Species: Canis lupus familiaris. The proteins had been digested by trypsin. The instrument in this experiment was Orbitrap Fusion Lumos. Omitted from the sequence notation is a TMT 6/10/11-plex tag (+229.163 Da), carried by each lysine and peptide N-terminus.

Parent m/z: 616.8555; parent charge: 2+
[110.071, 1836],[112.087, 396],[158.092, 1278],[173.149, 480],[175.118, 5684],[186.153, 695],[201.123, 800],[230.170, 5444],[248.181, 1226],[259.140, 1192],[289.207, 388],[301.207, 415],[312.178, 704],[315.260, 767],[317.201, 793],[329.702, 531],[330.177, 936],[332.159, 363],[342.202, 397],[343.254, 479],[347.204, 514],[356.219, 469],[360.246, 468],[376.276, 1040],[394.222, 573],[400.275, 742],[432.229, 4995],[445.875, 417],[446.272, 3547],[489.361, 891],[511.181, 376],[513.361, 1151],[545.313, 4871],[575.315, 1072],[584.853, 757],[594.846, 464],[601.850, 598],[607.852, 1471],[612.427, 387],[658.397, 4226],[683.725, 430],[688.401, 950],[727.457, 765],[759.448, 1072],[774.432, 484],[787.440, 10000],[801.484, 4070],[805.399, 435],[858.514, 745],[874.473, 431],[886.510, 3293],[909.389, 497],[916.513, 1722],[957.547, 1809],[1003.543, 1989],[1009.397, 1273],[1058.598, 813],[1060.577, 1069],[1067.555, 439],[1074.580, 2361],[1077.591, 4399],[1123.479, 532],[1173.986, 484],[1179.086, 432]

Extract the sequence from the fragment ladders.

Precursor neutral mass is 1231.696 Da (m/z 616.8555, charge state 2+).

Take water plus a proton (19.018) as the start and read the y series from the C-terminus:
y1 175.118: +156.100 = R
y3 347.204: +172.086 = possibly A + T
y4 446.272: +99.068 = V
y5 575.315: +129.043 = E
y6 688.401: +113.086 = L/I
y7 801.484: +113.083 = L/I
y8 916.513: +115.029 = D
Step from the last y ion to MH+: 316.19 = S with the terminal +229.16

b ladder, starting at 1.007 for a proton, read from the N-terminus:
b1 317.201: +316.194 = S with the terminal +229.16
b2 432.229: +115.028 = D
b3 545.313: +113.084 = L/I
b4 658.397: +113.084 = L/I
b5 787.440: +129.043 = E
b6 886.510: +99.070 = V
b7 957.547: +71.037 = A
b8 1058.598: +101.051 = T
From the final b ion to the full peptide (MH+, water subtracted): 156.10 = R

The spectrum is assigned to SDLIEVATR, calculated mass 1231.698 Da. The masses do not tell L from I, so that choice is not read from the ladders.

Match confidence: 99%
Ion assignments:
| m/z | ion |
|---|---|
| 112.087 | immonium R-NH3 |
| 158.092 | y1-NH3+ |
| 175.118 | y1+ |
| 230.170 | intact tag |
| 259.140 | y2-NH3+ |
| 289.207 | a1+ |
| 317.201 | b1+ |
| 330.177 | y3-NH3+ |
| 342.202 | internal DLI |
| 347.204 | y3+ |
| 356.219 | internal LIE |
| 432.229 | b2+ |
| 446.272 | y4+ |
| 545.313 | b3+ |
| 575.315 | y5+ |
| 607.852 | p-H2O++ |
| 658.397 | b4+ |
| 688.401 | y6+ |
| 759.448 | a5+ |
| 787.440 | b5+ |
| 801.484 | y7+ |
| 858.514 | a6+ |
| 886.510 | b6+ |
| 916.513 | y8+ |
| 957.547 | b7+ |
| 1058.598 | b8+ |